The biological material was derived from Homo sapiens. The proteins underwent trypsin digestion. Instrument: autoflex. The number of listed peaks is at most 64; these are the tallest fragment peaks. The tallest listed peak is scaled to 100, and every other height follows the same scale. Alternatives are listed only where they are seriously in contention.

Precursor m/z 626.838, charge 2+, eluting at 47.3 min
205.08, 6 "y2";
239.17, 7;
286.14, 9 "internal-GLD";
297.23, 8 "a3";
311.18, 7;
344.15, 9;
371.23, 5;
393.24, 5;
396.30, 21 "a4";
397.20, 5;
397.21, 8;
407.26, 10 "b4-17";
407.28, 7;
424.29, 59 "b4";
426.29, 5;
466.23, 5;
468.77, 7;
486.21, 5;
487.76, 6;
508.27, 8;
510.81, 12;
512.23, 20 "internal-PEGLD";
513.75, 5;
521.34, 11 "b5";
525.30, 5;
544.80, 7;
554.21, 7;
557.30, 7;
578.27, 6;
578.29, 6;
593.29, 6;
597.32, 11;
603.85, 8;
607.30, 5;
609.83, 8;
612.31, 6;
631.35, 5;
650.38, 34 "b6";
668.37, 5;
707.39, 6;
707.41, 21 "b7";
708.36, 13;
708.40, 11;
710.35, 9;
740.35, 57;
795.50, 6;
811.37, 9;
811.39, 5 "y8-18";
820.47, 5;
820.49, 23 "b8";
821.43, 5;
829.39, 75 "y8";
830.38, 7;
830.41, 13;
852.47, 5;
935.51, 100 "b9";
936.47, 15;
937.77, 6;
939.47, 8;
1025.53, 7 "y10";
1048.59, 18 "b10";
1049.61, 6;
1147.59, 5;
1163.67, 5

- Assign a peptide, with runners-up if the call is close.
  KVPVPEGLDLDA
Posterior probability: 0.99

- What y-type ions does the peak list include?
  y2, y8 and y10.

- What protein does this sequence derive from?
  AP-3 complex subunit delta-1 (AP3D1, O14617), residues 614 to 625.

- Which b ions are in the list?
  b4, b5, b6, b7, b8, b9 and b10.

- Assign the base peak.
  The identity of the m/z 935.51 peak is b9: the first 9 residues (KVPVPEGLD), charge 1+.